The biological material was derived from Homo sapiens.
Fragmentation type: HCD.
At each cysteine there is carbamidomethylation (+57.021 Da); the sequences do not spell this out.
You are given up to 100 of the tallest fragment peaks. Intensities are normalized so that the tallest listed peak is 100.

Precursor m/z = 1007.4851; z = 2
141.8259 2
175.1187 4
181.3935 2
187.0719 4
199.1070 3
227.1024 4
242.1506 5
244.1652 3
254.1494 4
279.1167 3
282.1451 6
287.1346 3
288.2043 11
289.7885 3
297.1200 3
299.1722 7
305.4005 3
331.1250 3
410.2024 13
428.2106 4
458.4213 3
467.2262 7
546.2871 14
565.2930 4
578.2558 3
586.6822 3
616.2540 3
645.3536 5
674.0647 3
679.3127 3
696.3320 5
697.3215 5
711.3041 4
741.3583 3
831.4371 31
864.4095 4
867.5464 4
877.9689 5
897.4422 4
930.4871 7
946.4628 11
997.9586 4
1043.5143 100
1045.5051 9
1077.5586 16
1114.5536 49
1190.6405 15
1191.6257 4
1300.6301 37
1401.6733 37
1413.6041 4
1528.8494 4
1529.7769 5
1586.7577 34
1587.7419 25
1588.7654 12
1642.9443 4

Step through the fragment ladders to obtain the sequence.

The precursor m/z of 1007.4851 at charge 2+ translates to a neutral mass of 2012.956 Da.

y ions read from the C-terminal end; the starting point is water plus a proton (19.018):
y1 175.1187: +156.1009 = R
y2 288.2043: +113.0856 = L/I
y4 546.2871: +258.0828 = maybe E + E
y5 645.3536: +99.0665 = V
y6 831.4371: +186.0835 = W
y7 946.4628: +115.0257 = D
y8 1043.5143: +97.0515 = P
y9 1114.5536: +71.0393 = A
y10 1300.6301: +186.0765 = W
y11 1401.6733: +101.0432 = T
y13 1586.7577: +185.0844 = tentatively A + N, or G + Q, order unknown
Intact peptide (MH+) less the final y ion: 427.21 = a gap that this step does not resolve

b series (read from the N-terminus; start 1.007, a proton):
b? 187.0719: +186.0646 = tentatively W, or A + D, or E + G, order unknown
b? 428.2106: +241.1387 = tentatively L/I + Q, order unknown

What the steps support is {186.0646}{241.1387}{185.0844}TWAPDWV{258.0828}LR; they leave the rest open. Each L may be isoleucine.

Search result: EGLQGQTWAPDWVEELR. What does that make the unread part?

The gap of 186.0646 is EG, calculated 186.064.
The gap of 241.1387 is LQ, calculated 241.143.
The gap of 185.0844 is GQ, calculated 185.080.
The gap of 258.0828 is EE, calculated 258.085.
Whole peptide: calculated 2012.959 Da, measured 2012.956.

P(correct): 0.99
Ion assignments: 175.1187 (y1), 288.2043 (y2), 546.2871 (y4), 645.3536 (y5), 831.4371 (y6), 946.4628 (y7), 1043.5143 (y8), 1114.5536 (y9), 1300.6301 (y10), 1401.6733 (y11), 1586.7577 (y13), 187.0719 (b2), 428.2106 (b4), 282.1451 (b3-H2O), 410.2024 (b4-H2O), 467.2262 (b5-H2O), 696.3320 (b7-H2O), 697.3215 (b7-NH3), 242.1506 (int(LQ)), 287.1346 (int(GQT)), 299.1722 (int(GLQ))